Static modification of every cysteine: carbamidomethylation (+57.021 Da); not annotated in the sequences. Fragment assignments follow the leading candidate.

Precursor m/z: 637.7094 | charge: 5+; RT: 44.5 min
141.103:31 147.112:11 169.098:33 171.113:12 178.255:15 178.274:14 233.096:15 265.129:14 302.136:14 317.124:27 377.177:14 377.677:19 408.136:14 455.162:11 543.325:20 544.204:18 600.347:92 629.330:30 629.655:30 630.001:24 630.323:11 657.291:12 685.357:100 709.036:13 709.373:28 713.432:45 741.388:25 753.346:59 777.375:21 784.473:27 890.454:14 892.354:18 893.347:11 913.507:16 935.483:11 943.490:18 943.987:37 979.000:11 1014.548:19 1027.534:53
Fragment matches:
  147.112 y1
  171.113 b2
  629.330 y15^3
  685.357 y17^3
  709.036 y18^3
  709.373 y18^3+i
  741.388 y19^3
  892.354 b10
  943.490 y15^2
  943.987 y15^2+i
  979.000 y16^2
  1027.534 y17^2
Top hit: VASASGGSCDAPAPAPFNHRPGRPYCPFIK [90%]
PTMs: only the fixed ones
Elemental formula: C140H210N42O40S2
Calculated monoisotopic mass: 3183.5131 Da
Precursor error: -0.8 ppm
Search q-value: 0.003
Organism: Mus musculus
Precursor neutral mass: 3183.511 Da
Another precursor seems to contribute: EMTEALGPGTIR, 2+, precursor 637.82. Ions: y5 543.325, y6 600.347, y7 713.432, y8 784.473, y9 913.507

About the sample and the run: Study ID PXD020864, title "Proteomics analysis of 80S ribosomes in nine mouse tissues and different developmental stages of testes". The sample was prepared from Mus musculus. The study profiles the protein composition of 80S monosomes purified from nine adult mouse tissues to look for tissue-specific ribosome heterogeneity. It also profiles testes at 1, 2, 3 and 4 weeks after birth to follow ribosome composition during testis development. Experimental condition: material: brain; time: adult; extract: 80S ribosome (monosome) proteins. Peptides were produced with trypsin as the protease. Spectra from Orbitrap Fusion Lumos, fragmentation method HCD.